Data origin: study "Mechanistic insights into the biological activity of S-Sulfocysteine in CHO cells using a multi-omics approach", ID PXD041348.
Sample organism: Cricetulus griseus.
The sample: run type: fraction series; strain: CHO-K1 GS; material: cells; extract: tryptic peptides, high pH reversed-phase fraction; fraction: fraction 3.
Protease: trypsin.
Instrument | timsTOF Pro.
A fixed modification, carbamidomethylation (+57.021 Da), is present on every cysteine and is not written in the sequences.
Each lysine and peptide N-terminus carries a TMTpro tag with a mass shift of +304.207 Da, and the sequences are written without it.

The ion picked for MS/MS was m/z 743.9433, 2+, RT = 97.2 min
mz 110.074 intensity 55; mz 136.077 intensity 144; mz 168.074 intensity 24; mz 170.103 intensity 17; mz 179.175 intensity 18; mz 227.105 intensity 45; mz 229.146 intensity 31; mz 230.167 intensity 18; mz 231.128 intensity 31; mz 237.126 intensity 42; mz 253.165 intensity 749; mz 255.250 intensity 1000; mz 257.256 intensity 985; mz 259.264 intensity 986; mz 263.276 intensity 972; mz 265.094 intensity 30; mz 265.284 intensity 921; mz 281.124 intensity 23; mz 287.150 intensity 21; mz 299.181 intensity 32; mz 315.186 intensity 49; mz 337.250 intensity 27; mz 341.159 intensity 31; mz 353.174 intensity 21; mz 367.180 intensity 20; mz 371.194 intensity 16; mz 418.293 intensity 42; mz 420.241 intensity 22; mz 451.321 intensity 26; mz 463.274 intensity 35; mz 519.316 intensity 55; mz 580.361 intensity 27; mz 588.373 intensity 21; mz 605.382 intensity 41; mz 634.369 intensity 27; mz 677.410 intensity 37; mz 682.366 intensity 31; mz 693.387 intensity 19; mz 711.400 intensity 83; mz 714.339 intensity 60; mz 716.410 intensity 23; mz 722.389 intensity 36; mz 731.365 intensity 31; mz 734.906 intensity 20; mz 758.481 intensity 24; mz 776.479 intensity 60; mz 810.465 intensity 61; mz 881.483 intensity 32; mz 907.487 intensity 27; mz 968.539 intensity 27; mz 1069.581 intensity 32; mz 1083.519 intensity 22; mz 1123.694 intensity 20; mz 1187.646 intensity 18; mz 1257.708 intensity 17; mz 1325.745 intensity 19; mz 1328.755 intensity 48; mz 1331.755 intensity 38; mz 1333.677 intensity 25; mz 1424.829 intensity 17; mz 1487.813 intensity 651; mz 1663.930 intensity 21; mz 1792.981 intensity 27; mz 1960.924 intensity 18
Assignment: LTSAVMEK
Confidence: 0.90
Molecular formula: C53[13C]14H117N11[15N]4O19S
Precursor error: -0.1 ppm
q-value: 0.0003
Neutral mass: 1485.872 Da
Residues the ladder does not order: S3-A4
Peak identities: 451.321 y1+, 580.361 y2+, 711.400 y3+, 810.465 y4+, 968.539 y6+, 1069.581 y7+, 418.293 b1+, 677.410 b4+, 776.479 b5+, 693.387 y3-H2O+